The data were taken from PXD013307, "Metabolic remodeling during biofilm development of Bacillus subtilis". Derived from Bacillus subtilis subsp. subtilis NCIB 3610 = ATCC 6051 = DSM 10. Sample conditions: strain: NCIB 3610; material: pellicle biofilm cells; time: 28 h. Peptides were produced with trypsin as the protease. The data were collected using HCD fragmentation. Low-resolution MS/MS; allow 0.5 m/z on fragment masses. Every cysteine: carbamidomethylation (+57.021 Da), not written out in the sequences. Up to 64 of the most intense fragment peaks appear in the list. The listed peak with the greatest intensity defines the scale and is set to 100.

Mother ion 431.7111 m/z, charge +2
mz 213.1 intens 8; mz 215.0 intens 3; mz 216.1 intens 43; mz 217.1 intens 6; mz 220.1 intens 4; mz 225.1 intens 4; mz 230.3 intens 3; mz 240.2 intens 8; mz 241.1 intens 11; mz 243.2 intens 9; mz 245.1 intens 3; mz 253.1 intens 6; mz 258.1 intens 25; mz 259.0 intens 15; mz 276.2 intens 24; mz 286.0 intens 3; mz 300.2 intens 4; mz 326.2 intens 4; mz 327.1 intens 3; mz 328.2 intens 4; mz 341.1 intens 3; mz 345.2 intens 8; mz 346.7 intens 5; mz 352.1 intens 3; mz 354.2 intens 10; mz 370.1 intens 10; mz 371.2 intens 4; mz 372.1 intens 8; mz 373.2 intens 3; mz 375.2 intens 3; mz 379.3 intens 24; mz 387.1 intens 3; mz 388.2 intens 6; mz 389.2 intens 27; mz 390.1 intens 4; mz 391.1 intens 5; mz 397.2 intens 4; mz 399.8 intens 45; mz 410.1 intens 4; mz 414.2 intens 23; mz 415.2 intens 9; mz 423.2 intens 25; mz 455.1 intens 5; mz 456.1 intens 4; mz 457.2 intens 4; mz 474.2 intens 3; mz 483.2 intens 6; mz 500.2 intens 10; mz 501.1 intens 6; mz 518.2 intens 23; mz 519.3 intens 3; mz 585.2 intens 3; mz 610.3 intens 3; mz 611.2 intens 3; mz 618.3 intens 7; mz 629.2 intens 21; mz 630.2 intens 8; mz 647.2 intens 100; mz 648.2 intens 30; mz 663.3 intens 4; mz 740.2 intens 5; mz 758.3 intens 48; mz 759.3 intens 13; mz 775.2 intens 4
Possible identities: {"SQEELEK": 0.99}
Elemental formula: C35H59N9O16 | Calculated mass: 861.4080 Da | Share of listed intensity explained: 44% | Protein: Uncharacterized lipoprotein YjhA (yjhA, O34725) | Taxon: Bacillus subtilis | Stretches of unproven order: S1-Q2, E6-K7
Fragment matches: y2 +EK at 276.2, y3 +L at 389.2, y4 +E at 518.2, y5 +E at 647.2, b2 +SQ at 216.1, b3 +E at 345.2, b4 +E at 474.2, y2-H2O at 258.1, y3-NH3 at 372.1, y6-H2O^2+ at 379.3, b3-NH3 at 328.2, y3 M+1 at 390.1, y4 M+1 at 519.3, y5 M+1 at 648.2